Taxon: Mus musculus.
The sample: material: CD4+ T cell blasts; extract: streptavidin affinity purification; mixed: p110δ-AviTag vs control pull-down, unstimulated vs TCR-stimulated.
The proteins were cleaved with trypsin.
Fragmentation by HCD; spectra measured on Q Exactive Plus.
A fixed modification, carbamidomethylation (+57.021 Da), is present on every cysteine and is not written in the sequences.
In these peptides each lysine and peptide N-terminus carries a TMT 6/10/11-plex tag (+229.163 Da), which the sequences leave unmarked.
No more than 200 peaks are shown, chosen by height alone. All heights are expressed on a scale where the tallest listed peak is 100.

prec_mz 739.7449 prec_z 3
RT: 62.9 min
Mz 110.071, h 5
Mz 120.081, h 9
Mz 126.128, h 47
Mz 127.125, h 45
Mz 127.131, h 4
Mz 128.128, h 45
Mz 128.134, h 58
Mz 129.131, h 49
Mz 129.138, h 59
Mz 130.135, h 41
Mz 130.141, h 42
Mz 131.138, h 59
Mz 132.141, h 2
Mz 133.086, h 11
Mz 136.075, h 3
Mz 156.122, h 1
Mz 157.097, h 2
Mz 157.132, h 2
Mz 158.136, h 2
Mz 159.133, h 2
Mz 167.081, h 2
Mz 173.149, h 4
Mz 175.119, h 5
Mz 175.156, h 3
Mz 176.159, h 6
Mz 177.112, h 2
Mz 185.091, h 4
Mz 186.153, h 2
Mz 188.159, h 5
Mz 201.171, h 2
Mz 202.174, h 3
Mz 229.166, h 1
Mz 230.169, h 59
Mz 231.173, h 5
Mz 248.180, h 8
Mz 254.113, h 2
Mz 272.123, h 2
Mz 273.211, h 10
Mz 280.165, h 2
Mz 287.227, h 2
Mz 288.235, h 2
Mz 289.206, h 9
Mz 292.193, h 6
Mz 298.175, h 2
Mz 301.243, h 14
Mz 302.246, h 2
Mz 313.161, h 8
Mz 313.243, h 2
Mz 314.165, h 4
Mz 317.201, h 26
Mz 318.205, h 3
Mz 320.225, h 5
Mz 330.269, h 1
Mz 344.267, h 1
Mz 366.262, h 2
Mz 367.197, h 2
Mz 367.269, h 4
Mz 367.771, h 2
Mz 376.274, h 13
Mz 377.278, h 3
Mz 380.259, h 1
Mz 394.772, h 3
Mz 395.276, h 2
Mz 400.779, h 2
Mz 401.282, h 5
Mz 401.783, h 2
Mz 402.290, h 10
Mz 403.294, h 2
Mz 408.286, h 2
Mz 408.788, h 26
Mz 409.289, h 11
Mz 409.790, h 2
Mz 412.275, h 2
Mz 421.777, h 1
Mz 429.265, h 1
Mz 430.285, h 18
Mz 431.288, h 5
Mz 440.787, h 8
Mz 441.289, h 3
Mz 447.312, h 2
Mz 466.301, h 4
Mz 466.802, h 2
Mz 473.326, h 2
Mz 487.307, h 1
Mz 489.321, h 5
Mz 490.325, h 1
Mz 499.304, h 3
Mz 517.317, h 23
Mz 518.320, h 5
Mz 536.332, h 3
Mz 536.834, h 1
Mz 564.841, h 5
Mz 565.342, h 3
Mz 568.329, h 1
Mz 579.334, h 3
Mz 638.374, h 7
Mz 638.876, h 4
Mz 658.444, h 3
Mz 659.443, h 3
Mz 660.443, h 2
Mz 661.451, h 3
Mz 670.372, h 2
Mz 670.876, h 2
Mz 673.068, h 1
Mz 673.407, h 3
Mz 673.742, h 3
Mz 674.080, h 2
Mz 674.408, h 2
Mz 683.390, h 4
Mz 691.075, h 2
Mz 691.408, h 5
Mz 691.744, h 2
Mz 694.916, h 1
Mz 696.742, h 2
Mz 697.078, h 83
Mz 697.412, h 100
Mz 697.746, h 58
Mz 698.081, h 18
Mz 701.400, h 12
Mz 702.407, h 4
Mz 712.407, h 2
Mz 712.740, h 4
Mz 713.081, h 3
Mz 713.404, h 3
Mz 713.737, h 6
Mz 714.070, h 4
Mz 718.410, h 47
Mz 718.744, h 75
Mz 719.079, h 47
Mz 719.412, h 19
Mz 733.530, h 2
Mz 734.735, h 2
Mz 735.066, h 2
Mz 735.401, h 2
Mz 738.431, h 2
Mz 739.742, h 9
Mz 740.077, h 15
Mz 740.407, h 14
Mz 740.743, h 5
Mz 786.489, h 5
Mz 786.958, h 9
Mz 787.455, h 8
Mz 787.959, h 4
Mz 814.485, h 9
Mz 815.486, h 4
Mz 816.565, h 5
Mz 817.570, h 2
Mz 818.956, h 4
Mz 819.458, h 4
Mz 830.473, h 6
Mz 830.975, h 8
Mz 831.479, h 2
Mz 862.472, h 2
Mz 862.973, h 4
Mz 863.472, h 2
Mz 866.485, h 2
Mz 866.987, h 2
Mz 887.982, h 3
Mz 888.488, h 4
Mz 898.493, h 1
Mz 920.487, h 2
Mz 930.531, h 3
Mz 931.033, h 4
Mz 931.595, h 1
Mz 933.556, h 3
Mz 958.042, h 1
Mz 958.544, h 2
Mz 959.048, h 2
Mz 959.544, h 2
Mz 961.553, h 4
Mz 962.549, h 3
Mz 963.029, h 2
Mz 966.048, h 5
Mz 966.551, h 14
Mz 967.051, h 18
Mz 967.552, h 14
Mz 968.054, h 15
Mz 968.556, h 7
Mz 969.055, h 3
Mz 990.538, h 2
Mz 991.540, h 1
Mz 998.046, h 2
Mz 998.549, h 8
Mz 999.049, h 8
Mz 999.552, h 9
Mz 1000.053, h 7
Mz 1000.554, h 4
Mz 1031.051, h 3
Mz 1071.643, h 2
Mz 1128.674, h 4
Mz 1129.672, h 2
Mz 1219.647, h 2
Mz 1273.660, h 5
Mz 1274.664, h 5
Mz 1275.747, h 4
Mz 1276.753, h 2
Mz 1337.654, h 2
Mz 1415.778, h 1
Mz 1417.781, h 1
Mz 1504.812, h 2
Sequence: SISPSIFGGM(+15.99)DM(+15.99)KK - near certain
Elemental formula: C89[13C]12H168N19[15N]3O28S2 | Precursor mass error: -1.1 ppm | Intensity explained: 58% | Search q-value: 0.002 | Source protein: DNA replication licensing factor MCM5 (Mcm5, P49718) | Protein positions: 338-351 | Species: Mus musculus | Neutral mass: 2216.213 Da | Residues whose order the peaks leave open: P4-S5, G8-D11
Identified fragments:
- p-CH4SO³⁺ 13C, 718.744
- reporter ion, 129.138
- reporter ion, 131.138
- cleaved tag, 230.169
- reporter ion, 128.134
- reporter ion, 129.131
- p-CH4SO³⁺, 718.410
- p-CH4SO³⁺ 13C2, 719.079
- reporter ion, 126.128
- reporter ion, 127.125
- reporter ion, 128.128
- reporter ion, 130.141
- reporter ion, 130.135
- y3-CH4SO²⁺, 408.788
- b1, 317.201
- b3, 517.317
- p-CH4SO³⁺ 13C3, 719.412
- b2, 430.285
- p³⁺ 13C, 740.077
- p³⁺ 13C2, 740.407
- y1, 376.274
- b5, 701.400
- y3-CH4SO²⁺ 13C, 409.289
- a2, 402.290
- p³⁺, 739.742
- immonium F, 120.081
- b6, 814.485
- a1, 289.206
- y3²⁺, 440.787
- cleaved tag 13C, 231.173
- a3, 489.321
- b3 13C, 518.320
- a6, 786.489
- b11-CH4SO 13C, 1274.664
- b11-CH4SO, 1273.660
- y3-CH4SO, 816.565
- p³⁺ 13C3, 740.743
- b2 13C, 431.288
- b7, 961.553
- reporter ion, 127.131
- b5-H2O, 683.390
- b6 13C, 815.486
- y2²⁺, 367.269
- b5 13C, 702.407
- a5, 673.407
- b3-H2O, 499.304
- b1 13C, 318.205
- y3²⁺ 13C, 441.289
- a7, 933.556
- y1 13C, 377.278
- b7 13C, 962.549
- int SPS-H2O, 254.113
- a5 13C, 674.408
- a2 13C, 403.294
- y2, 733.530
- y3-CH4SO 13C, 817.570
- b2-H2O, 412.275
- int ISP-H2O, 280.165
- reporter ion 13C, 132.141
- y3-CH4SO²⁺ 13C2, 409.790
- int ISP, 298.175
- y2²⁺ 13C, 367.771
- b11, 1337.654
- int SPS, 272.123
- a3 13C, 490.325
- y4-CH4SO, 931.595